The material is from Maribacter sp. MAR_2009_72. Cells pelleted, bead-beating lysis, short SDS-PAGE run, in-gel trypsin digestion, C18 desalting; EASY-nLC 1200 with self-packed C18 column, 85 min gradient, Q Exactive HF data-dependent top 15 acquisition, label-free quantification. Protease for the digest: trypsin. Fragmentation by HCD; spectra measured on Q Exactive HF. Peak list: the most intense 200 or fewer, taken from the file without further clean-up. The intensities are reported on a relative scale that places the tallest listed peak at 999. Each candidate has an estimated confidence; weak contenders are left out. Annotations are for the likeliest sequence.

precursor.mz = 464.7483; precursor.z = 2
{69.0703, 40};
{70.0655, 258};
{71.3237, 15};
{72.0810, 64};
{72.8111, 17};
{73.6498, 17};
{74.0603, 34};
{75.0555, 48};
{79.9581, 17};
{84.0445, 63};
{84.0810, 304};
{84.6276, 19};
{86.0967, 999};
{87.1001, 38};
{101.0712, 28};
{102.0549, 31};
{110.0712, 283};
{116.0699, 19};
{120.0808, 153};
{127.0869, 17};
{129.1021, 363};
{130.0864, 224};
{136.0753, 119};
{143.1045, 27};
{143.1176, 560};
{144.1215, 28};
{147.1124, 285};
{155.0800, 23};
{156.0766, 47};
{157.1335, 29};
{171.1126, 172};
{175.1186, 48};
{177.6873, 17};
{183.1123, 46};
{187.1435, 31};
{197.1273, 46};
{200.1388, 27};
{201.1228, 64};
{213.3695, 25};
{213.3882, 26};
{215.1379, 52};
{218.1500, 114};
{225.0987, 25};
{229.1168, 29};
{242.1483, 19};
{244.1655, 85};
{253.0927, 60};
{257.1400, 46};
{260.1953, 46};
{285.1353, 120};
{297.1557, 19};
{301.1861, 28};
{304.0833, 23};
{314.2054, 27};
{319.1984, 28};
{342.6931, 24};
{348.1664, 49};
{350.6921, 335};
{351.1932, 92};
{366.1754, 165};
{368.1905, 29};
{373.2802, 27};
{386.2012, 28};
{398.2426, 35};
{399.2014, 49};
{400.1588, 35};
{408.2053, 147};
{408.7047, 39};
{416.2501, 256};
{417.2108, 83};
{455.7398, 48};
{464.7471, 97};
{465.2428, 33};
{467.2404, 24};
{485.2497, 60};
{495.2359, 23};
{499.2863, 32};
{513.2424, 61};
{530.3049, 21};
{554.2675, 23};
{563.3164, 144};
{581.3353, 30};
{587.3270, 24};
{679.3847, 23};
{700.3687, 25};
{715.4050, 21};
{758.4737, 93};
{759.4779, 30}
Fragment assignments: 147.1124 (y1+); 218.1500 (y2+); 319.1984 (y3+); 416.2501 (y4+); 563.3164 (y5+); 700.3687 (y6+); 350.6921 (y6++); 408.2053 (y7++); 229.1168 (b2+); 366.1754 (b3+); 513.2424 (b4+); 129.1021 (y1-H2O+); 130.0864 (y1-NH3+); 200.1388 (y2-H2O+); 301.1861 (y3-H2O+); 398.2426 (y4-H2O+); 399.2014 (y7-H2O++); 348.1664 (b3-H2O+); 495.2359 (b4-H2O+); 201.1228 (a2+); 485.2497 (a4+); 455.7398 (precursor-H2O++); 464.7471 (precursor++); 225.0987 (int DH-CO); 253.0927 (int DH); 257.1400 (int HF-CO); 285.1353 (int HF); 400.1588 (int DHF); 417.2108 (int FPTA); 70.0655 (imm P); 74.0603 (imm T); 84.0810 (imm K-NH3); 86.0967 (imm L/I); 110.0712 (imm H); 120.0808 (imm F); 87.1001 (imm L/I 13C); 351.1932 (y6++ 13C); 408.7047 (y7++ 13C)
Sequence: LDHFPTAK, high
Modified residues: none
Mass error: +0.7 ppm
Backbone bonds with an ion: 7 of 7
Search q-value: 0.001
Neutral mass: 927.482 Da
Order not shown by the fragments: none